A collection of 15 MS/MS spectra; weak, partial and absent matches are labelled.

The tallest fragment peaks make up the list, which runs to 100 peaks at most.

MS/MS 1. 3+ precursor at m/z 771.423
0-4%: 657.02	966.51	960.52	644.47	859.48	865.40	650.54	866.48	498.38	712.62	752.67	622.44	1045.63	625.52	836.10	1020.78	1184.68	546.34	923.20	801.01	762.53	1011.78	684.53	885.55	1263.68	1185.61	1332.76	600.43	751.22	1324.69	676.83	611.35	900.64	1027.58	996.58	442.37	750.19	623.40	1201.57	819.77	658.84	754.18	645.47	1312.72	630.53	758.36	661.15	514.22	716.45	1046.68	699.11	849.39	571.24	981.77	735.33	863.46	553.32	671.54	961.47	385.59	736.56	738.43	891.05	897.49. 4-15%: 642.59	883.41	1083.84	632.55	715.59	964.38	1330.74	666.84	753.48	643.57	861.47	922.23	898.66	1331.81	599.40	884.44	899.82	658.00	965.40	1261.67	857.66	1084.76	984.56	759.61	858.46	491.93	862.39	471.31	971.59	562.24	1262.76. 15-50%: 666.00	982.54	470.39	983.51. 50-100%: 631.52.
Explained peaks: 470.39 y4+; 599.40 y5+ +E; 712.62 y6+ +L; 898.66 y8+ +EG; 1045.63 y9+ +F; 1330.74 y12+ +PTS; 666.00 y12++; 715.59 y13++ +V; 836.10 y16++ +GAL; 964.38 y19++ +QGA; 1020.78 y20++ +L; 883.41 b10+; 982.54 b11+ +V; 801.01 b17++; 1083.84 b22++; 471.31 y4+ M+1; 600.43 y5+ M+1; 884.44 b10+ M+1; 983.51 b11+ M+1; 1046.68 y9+ M+1; 1331.81 y12+ M+1
Best candidate: NSALQGAGALVPTSFEGLEPLIK
Confidence: 0.99

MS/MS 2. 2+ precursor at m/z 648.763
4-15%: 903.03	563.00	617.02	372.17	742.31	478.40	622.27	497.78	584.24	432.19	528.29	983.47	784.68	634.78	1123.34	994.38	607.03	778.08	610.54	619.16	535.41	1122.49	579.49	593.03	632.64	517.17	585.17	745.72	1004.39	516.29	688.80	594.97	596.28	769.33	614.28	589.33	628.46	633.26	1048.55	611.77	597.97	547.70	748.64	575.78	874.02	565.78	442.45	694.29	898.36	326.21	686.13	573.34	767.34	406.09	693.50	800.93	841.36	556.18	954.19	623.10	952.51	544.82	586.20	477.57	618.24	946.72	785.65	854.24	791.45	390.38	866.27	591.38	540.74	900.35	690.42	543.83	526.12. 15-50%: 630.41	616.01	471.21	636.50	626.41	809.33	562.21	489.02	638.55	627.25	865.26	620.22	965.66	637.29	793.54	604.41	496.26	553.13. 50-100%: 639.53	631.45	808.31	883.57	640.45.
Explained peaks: 432.19 y3+ +QER; 808.31 y6+ +DNM(ox); 994.38 y8+ +SV; 497.78 y8++; 1123.34 y9+ +E; 865.26 b7+; 1122.49 b9+ +QE; 372.17 b3-H2O+; 471.21 b4-H2O+; 562.21 y4-NH3+ or y9++; 639.53 precursor-H2O++; 809.33 y6+ M+1; 866.27 b7+ M+1
Best candidate: (ac)-MESVDNM(ox)QER
Confidence: 0.99
Protein: Carbonic anhydrase (KP509_08G069000, A0A8T2UE90)

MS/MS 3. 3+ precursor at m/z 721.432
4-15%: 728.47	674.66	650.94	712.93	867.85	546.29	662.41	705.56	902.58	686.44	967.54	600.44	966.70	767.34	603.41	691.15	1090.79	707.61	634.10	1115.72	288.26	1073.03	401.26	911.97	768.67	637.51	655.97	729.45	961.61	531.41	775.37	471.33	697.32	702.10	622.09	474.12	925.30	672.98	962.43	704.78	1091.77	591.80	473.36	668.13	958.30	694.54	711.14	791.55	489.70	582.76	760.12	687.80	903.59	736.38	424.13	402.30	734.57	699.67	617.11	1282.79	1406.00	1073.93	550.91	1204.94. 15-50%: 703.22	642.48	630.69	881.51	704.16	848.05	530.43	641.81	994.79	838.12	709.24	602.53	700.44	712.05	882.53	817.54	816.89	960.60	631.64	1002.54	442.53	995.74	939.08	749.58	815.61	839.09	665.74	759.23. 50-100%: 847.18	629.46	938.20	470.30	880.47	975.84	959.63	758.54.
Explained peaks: 288.26 y2+ +LR; 401.26 y3+ +L; 530.43 y4+ +E; 629.46 y5+ +V; 728.47 y6+ +V; 815.61 y7+ +S; 902.58 y8+ +S; 959.63 y9+ +G; 1282.79 y12+ +PLI; 641.81 y12++; 847.18 y16++; 925.30 y18++ +GV; 975.84 y19++ +T; 470.30 b5+; 880.47 b9+; 1090.79 b11+ +PL; 602.53 b12++ +I; 674.66 b14++ +GS; 938.20 b19++; 994.79 b20++ +L; 622.09 b13-H2O++; 758.54 b16-H2O++; 767.34 b8+ or b16++; 471.33 b5+ M+1; 531.41 y4+ M+1; 903.59 y8+ M+1; 960.60 y9+ M+1; 1091.77 b11+ M+1
Best candidate: IVTGVPEAIPLIGSSVVELLR
Confidence: 0.99

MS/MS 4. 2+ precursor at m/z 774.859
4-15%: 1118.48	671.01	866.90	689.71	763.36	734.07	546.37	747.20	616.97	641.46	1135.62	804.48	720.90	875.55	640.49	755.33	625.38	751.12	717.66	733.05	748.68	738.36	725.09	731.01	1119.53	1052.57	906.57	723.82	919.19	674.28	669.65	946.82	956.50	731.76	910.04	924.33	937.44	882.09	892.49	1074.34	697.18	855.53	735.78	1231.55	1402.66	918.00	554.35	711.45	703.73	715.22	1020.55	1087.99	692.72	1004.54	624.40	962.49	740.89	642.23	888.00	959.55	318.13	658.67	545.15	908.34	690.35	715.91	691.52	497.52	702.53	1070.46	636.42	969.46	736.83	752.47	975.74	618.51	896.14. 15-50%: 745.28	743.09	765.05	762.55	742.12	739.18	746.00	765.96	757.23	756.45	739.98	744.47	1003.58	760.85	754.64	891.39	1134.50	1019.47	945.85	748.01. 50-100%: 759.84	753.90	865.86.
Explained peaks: 554.35 y4+; 641.46 y5+ +S; 804.48 y6+ +Y; 891.39 y7+ +S; 962.49 y8+ +A; 1019.47 y9+ +G; 1134.50 y10+ +D; 689.71 y12++ +MI; 745.28 b8+; 908.34 b9+ +Y; 1402.66 b13+; 892.49 y7+ M+1; 1020.55 y9+ M+1; 1135.62 y10+ M+1
Best candidate: LGMIDGASYSM(ox)LM(ox)K
Confidence: 0.55
Also possible: LGM(ox)IDGASYSM(ox)LMK (0.25); LGM(ox)IDGASYSMLM(ox)K (0.05)
The site of the modification is ambiguous.
Protein: Uncharacterized protein (KP509_30G063000, A0A8T2R315)

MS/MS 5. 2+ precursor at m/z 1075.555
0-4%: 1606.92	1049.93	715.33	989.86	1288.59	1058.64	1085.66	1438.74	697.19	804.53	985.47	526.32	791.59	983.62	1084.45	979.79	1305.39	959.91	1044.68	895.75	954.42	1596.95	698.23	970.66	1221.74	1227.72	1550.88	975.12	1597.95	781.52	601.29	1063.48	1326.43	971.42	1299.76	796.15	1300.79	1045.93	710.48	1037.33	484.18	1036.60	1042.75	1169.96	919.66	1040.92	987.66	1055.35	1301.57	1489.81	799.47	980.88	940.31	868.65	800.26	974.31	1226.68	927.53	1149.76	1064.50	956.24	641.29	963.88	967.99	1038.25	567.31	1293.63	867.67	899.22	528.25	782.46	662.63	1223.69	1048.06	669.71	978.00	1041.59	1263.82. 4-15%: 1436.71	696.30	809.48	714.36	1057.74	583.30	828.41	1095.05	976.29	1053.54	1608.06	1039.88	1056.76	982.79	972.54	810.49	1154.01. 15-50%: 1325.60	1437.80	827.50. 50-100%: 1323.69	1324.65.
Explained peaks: 927.53 y7+; 1323.69 y11+; 1436.71 y12+ +I; 1606.92 y14+ +GL; 601.29 b6+; 714.36 b7+ +L; 827.50 b8+ +I; 526.32 b5-H2O+; 583.30 b6-H2O+; 696.30 b7-H2O+; 809.48 b8-H2O+; 697.19 b7-H2O+ M+1; 715.33 b7+ M+1; 828.41 b8+ M+1; 1324.65 y11+ M+1; 1437.80 y12+ M+1
Best candidate: SVEEVGLIPGLEDDFYVLR
Confidence: 0.99
Protein: S1 motif domain-containing protein (KP509_32G044800, A0A8T2QUX6)

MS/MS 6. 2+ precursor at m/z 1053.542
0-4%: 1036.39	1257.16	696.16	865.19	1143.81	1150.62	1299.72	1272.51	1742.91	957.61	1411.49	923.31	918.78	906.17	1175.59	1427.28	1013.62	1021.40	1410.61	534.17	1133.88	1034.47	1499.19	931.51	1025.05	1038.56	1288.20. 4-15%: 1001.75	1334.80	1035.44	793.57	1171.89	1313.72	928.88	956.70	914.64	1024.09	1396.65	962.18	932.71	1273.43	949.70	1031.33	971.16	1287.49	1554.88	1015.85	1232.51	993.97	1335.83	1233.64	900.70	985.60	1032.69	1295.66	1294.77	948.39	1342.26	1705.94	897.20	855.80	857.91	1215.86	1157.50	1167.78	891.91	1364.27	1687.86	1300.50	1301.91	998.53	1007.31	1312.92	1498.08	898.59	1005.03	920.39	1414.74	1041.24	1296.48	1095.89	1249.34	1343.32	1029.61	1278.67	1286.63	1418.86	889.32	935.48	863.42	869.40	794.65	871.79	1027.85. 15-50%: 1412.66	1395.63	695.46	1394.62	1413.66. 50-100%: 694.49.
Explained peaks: 694.49 y6+; 793.57 y7+ +V; 956.70 y8+ +Y; 1171.89 y10+ +NT; 1334.80 y11+ +Y; 1554.88 y13+ +GY; 1742.91 y15+ +GM; 928.88 y16++ +I; 935.48 b8+; 1150.62 b10+ +NT; 1313.72 b11+ +Y; 1412.66 b12+ +V; 1705.94 b15+ +PPV; 1295.66 b11-H2O+; 1394.62 b12-H2O+; 1395.63 b12-NH3+; 1687.86 b15-H2O+; 695.46 y6+ M+1; 794.65 y7+ M+1; 957.61 y8+ M+1; 1335.83 y11+ M+1; 1396.65 b12-NH3+ M+1; 1413.66 b12+ M+1
Best candidate: SYIGMGYYNTYVPPVILR
Confidence: 0.99
Protein: Glycine cleavage system P protein (KP509_33G048300, A0A8T2QQG9)

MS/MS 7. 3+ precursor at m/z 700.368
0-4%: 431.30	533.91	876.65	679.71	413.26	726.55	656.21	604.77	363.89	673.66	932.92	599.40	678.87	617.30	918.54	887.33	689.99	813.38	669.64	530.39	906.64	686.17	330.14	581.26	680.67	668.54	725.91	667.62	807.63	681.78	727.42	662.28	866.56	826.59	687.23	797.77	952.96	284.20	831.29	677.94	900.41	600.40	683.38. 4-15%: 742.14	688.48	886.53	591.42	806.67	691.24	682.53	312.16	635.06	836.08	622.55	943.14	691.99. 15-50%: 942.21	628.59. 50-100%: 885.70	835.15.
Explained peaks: 726.55 y6+; 363.89 y6++; 533.91 y9++ +PDK; 591.42 y10++ +D; 635.06 y11++ +S; 691.24 y12++ +L; 742.14 y13++ +T; 806.67 y14++ +E; 835.15 y15++ +G; 885.70 y16++ +T; 942.21 y17++ +I; 628.59 y17+++; 431.30 b4+; 682.53 y12-H2O++; 876.65 y16-H2O++; 312.16 b3-H2O+; 413.26 b4-H2O+; 727.42 y6+ M+1
Best candidate: DTITGETLSDPDKPVILER
Confidence: 0.99
Protein: Elongation factor G, chloroplastic (KP509_04G106300, A0A8T2UVZ8)

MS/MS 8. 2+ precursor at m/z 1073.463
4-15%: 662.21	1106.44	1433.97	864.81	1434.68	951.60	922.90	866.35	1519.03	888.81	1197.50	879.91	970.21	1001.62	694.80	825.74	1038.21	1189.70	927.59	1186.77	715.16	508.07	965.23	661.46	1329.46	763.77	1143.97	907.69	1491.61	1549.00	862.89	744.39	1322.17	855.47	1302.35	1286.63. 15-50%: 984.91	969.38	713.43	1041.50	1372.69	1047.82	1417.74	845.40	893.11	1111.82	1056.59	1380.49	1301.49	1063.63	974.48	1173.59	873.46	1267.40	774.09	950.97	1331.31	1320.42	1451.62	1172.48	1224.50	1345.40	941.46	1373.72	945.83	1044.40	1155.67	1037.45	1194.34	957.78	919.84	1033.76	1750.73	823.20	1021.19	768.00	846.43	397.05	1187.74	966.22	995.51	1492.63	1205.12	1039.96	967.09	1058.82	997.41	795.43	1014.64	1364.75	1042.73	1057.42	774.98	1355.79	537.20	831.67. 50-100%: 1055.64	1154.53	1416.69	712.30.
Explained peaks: 712.30 y6+; 1041.50 y9+ +DTI; 1172.48 y10+ +M; 1301.49 y11+ +E; 1372.69 y12+ +A; 845.40 b8+; 974.48 b9+ +E; 1434.68 b13+; 1491.61 b14+ +G; 1416.69 b13-H2O+; 846.43 b8+ M+1; 1302.35 y11+ M+1; 1373.72 y12+ M+1; 1417.74 b13-H2O+ M+1
Best candidate: (pyro)-QSFDEAIAEMDTIGEESYK
Confidence: 0.99
Protein: 14-3-3 domain-containing protein (KP509_37G003300, A0A8T2Q4X2)

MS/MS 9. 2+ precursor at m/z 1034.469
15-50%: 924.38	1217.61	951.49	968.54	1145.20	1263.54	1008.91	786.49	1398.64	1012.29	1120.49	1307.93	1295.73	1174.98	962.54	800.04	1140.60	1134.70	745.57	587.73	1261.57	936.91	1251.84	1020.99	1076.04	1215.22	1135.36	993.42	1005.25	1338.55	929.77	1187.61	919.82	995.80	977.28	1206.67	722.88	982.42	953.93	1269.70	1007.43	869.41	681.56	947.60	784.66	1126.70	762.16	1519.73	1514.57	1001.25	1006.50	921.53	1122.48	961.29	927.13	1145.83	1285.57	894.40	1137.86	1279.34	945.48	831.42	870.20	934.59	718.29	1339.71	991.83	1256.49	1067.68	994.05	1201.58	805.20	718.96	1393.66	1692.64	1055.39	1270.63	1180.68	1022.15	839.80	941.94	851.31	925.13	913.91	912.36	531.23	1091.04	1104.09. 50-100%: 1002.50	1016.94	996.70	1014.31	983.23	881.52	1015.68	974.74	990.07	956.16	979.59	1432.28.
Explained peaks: 851.31 y7+; 1269.70 y11+; 1398.64 y12+ +E; 1217.61 b11+; 1514.57 b14+ +PEA; 1270.63 y11+ M+1
Best candidate: KVEEALEAMSEPEAM(ox)EMK
Confidence: 0.65
Also possible: KVEEALEAMSEPEAMEM(ox)K (0.25)
The site of the modification is ambiguous.
Protein: glycine--tRNA ligase (KP509_20G009400, A0A8T2SFW8)

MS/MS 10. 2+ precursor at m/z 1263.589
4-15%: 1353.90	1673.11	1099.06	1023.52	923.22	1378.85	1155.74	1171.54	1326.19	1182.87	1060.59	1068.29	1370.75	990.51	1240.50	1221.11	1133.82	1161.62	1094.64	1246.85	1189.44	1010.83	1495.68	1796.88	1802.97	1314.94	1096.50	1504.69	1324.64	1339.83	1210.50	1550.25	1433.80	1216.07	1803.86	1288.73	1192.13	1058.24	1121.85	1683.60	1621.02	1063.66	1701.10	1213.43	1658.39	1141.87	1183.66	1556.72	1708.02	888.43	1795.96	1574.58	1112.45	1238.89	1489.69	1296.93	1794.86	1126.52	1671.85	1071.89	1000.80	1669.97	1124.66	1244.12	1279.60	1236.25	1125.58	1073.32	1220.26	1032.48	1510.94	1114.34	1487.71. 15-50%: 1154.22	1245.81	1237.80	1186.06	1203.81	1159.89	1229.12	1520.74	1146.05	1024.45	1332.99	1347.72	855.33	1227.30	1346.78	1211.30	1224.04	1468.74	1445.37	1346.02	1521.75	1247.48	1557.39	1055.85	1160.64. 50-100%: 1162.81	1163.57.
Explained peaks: 1621.02 y15+; 1708.02 y16+ +S; 1794.86 y17+ +S; 1162.81 y22++; 1495.68 b15+; 888.43 b9-H2O+; 1795.96 y17+ M+1
Best candidate: AMPSTDESSTSSSVQTEELLADLK
Confidence: 0.90
Protein: Cyanobacterial aminoacyl-tRNA synthetase CAAD domain-containing protein (KP509_30G007200, A0A8T2R1B7)

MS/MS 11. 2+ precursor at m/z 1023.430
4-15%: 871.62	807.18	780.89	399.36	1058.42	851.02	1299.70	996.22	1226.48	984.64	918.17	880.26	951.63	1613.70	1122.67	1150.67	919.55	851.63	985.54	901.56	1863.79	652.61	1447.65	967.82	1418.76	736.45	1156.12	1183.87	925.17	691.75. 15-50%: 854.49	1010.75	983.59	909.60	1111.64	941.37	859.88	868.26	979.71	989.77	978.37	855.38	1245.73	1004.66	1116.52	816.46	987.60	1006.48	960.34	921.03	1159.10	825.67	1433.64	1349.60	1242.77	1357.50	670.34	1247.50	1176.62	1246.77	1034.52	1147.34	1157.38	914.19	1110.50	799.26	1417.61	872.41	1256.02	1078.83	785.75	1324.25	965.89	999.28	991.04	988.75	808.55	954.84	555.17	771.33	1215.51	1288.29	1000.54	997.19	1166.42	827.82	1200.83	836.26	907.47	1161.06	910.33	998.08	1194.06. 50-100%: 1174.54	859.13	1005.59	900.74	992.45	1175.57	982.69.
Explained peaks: 799.26 y7+; 1174.54 y10+ +PFM; 1245.73 y11+ +A; 1417.61 y13+ +GD; 859.13 y16++ +PSD; 909.60 y17++ +T; 872.41 b9+; 1116.52 b11+ +PF; 1247.50 b12+ +M; 399.36 a4+; 1175.57 y10+ M+1; 1246.77 y11+ M+1; 1418.76 y13+ M+1
Best candidate: LDTPSDGDAPFMM(ox)EGM(ox)TAK
Confidence: 0.85
Also possible: another sequence or form (0.15)
Protein: Lipocalin/cytosolic fatty-acid binding domain-containing protein (KP509_12G059300, A0A8T2TM79)

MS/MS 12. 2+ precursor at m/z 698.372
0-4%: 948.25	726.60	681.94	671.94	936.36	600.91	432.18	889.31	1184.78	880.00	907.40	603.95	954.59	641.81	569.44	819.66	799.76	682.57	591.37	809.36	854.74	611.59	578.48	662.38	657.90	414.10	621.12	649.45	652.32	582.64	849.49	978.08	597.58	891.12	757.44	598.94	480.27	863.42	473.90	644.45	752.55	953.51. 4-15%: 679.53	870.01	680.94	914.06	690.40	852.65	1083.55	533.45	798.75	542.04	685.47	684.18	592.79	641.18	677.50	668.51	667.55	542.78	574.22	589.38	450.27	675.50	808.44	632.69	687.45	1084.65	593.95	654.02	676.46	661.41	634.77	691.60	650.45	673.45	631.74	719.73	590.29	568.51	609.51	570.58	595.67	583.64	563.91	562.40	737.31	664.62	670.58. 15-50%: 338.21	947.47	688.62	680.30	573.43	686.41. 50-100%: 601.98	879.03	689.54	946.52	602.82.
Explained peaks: 849.49 y9+; 946.52 y10+ +P; 1083.55 y11+ +H; 592.79 y12++ +T; 450.27 b4+; 685.47 y8-NH3+; 533.45 y11-H2O++; 432.18 b4-H2O+; 677.50 b6-NH3+; 689.54 precursor-H2O++; 947.47 y10+ M+1; 1084.65 y11+ M+1
Best candidate: NPTHPFAAIVGGSK
Confidence: 0.90
Protein: Phosphoglycerate kinase (KP509_10G038000, A0A8T2U0V9)

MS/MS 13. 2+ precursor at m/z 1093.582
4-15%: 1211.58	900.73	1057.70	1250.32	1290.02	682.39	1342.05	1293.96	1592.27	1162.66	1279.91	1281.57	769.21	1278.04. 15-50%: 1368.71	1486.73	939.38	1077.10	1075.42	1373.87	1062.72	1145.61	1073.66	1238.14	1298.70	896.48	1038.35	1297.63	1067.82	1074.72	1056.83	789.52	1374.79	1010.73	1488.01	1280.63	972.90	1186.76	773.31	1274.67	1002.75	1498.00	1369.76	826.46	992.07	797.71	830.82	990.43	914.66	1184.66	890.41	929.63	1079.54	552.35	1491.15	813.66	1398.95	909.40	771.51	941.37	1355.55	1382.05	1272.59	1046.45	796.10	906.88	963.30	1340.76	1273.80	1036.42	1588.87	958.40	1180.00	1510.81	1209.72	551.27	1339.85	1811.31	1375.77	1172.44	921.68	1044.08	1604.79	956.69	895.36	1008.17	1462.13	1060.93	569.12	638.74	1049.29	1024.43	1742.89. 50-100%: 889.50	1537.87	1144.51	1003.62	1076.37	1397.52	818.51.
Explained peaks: 818.51 y7+; 889.50 y8+ +A; 1002.75 y9+ +L; 1073.66 y10+ +A; 1144.51 y11+ +A; 1272.59 y12+ +Q; 1373.87 y13+ +T; 1486.73 y14+ +L; 914.66 b8+; 1184.66 b11+ +QAA; 1297.63 b12+ +L; 1368.71 b13+ +A; 569.12 b5-H2O+; 682.39 b6-H2O+; 896.48 b8-H2O+; 1024.43 b9-H2O+; 1280.63 b12-NH3+; 890.41 y8+ M+1; 1074.72 y10+ M+1; 1145.61 y11+ M+1; 1281.57 b12-NH3+ M+1; 1298.70 b12+ M+1; 1369.76 b13+ M+1; 1374.79 y13+ M+1
Best candidate: EQITDLLTQAALADSELLNK
Confidence: 0.90
Protein: RRM domain-containing protein (KP509_06G048900, A0A8T2UHY8)

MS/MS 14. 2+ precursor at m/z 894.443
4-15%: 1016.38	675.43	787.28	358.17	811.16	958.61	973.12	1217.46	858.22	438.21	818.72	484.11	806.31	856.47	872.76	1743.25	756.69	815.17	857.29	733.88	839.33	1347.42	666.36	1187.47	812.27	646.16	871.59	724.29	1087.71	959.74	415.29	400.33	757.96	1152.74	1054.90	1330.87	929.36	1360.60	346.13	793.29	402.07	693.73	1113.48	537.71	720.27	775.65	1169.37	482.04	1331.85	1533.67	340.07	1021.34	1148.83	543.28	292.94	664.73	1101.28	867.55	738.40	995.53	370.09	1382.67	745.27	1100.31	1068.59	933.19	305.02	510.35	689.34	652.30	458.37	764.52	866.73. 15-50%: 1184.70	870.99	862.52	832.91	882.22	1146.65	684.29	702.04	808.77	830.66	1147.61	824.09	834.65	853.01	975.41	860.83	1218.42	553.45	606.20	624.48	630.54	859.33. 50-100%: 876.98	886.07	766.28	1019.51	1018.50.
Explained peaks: 720.27 y6+; 1018.50 y9+ +PNS; 1146.65 y10+ +K; 1217.46 y11+ +A; 1330.87 y12+ +I; 867.55 b9+; 1068.59 b11+ +NS; 764.52 b15++; 370.09 b4-NH3+; 553.45 b6-H2O+; 624.48 b7-H2O+; 543.28 a6+; 1147.61 y10+ M+1; 1331.85 y12+ M+1
Best candidate: ATVDAIAKPNSDENTNK
Confidence: 0.99
Protein: Uncharacterized protein (KP509_37G060700, A0A8T2Q9V6)

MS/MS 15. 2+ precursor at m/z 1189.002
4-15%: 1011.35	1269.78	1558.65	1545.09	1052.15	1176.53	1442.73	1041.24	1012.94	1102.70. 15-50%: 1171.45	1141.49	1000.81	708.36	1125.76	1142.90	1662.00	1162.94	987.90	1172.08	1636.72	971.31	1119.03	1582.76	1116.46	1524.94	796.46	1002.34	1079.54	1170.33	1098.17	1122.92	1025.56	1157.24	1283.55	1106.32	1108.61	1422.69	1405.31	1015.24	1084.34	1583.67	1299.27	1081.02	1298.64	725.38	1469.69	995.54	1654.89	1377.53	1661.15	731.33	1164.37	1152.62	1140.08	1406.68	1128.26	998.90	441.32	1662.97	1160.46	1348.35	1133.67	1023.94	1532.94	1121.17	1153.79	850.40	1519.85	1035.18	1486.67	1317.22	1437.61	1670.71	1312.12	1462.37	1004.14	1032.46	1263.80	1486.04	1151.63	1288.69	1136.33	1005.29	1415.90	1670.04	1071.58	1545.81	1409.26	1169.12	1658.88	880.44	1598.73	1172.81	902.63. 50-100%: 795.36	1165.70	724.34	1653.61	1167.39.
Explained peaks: 724.34 y6+; 795.36 y7+ +A; 1071.58 y9+ +YI; 1406.68 y12+ +GDY; 971.31 b8+; 1469.69 b12+; 1582.76 b13+ +I; 1653.61 b14+ +A; 1011.35 b9-NH3+; 725.38 y6+ M+1; 796.46 y7+ M+1; 1583.67 b13+ M+1
Best candidate: FFGMDNQMGDYYIAPAFM(ox)DK
Confidence: 0.90
Protein: Ribulose bisphosphate carboxylase/oxygenase activase, chloroplastic (KP509_28G002100, A0A8T2RAF7)

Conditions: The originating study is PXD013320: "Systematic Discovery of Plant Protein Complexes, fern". Sample: Ceratopteris richardii. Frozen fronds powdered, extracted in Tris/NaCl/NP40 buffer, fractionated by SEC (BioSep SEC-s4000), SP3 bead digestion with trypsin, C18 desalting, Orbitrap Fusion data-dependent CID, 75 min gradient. Digestion protease: trypsin. The mass spectrometer was Orbitrap Fusion. Fragment m/z values are accurate only to about 0.5.